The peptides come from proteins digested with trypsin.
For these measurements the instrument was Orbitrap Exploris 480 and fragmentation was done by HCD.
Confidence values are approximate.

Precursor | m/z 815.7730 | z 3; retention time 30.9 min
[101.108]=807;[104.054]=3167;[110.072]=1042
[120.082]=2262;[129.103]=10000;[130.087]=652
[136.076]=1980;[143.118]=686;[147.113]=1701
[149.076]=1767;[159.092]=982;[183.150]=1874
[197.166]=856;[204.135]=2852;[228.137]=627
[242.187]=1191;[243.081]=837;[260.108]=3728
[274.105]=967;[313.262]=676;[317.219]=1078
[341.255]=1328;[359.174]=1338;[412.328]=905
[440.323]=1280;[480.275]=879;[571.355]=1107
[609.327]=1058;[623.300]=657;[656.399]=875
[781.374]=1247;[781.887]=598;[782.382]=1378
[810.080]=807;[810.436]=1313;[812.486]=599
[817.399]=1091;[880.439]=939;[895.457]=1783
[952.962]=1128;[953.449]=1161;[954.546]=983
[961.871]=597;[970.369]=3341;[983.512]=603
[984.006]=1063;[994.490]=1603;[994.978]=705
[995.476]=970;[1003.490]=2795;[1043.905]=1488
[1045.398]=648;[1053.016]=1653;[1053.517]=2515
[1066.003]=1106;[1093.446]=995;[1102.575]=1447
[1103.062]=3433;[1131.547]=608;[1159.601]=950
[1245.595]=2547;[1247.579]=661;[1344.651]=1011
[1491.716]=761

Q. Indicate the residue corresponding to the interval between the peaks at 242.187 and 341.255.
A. Peak-to-peak difference 99.068; matches valine (V), residue mass 99.068.

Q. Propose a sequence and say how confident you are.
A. KIVVTDGVAAFVGGHNVGDEYLGK - 0.99

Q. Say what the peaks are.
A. a1+ (101.108); immonium H (110.072); immonium F (120.082); y1-H2O+ (129.103); y1-NH3+ (130.087); immonium Y (136.076); y1+ (147.113); y2+ (204.135); internal GVA (228.137); b2+ (242.187); internal TDG (274.105); a3+ (313.262); y3+ (317.219); b3+ (341.255); a4+ (412.328); b4+ (440.323); y4+ (480.275); y5+ (609.327); y12++ (623.300); b6+ (656.399); y7+ (781.374); y15++ (781.887); precursor-NH3+++ (810.080); b8+ (812.486); y16++ (817.399); y8+ (880.439); y18++ (895.457); y19++ (952.962); b10+ (954.546); b20++ (983.512); b20++ 13C (984.006); y9+ (994.490); y20-NH3++ (994.978); y20-NH3++ 13C (995.476); y20++ (1003.490); y21++ (1053.016); y21++ 13C (1053.517); y10+ (1131.547); y12+ (1245.595); y13+ (1344.651); y14+ (1491.716)